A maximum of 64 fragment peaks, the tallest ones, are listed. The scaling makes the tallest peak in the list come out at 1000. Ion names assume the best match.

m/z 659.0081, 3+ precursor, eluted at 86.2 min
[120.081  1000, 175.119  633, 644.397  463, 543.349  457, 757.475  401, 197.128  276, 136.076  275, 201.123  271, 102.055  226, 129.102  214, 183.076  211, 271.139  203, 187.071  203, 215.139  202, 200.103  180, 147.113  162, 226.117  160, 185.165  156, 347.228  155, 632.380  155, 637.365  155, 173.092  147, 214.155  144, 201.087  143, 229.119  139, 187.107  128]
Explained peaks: 147.11 (y1+); 347.23 (y3+); 543.35 (y5+); 644.40 (y6+); 757.48 (y7+); 200.10 (b2+); 271.14 (b3+); 129.10 (y1-H2O+); 215.14 (y4-NH3++); 183.08 (b2-NH3+); 173.09 (int(AE-CO)); 187.07 (int(DA)); 197.13 (int(PV)); 201.09 (int(AE)); 201.12 (int(VT)); 102.06 (E immonium); 120.08 (F immonium)
Likeliest peptide: AQAAAQSGAFDAEITPVTVK, 90%
Modified residues: none
Monoisotopic mass: 1974.0058 Da
Error: -1.7 ppm
Explained intensity: 72%
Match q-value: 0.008
Neutral mass: 1974.002 Da
Residues the ladder does not order: A1-Q2, A4-E13, P16-V17, T18-V19

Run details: Enzyme used for proteolysis: trypsin. Which instrument? Q Exactive HF.